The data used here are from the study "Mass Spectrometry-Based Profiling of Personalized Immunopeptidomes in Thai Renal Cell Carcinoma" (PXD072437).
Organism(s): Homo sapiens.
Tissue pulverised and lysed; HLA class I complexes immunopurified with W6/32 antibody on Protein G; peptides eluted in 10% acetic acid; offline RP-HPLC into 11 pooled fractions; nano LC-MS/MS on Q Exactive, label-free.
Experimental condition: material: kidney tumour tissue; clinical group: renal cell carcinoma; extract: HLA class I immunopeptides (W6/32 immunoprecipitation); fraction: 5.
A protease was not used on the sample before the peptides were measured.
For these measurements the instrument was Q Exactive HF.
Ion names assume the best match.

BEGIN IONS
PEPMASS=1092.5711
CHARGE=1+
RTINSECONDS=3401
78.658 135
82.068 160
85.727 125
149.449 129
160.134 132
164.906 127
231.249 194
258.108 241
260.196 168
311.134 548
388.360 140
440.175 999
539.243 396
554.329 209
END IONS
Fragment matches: 258.108 int(QE) | 260.196 y2 | 311.134 b3 | 440.175 b4 | 539.243 b5 | 554.329 y4
Peptide: (pyro)-QAQEVFFLK (very high)
Theoretical neutral mass: 1091.5651 Da | Precursor error: -1.2 ppm | Protein: Programmed cell death 6-interacting protein (PDCD6IP, Q8WUM4) | Protein positions: 194-202 | Species: Homo sapiens | Measured neutral mass: 1091.564 Da | Order not shown by the fragments: Q1-Q3, L8-K9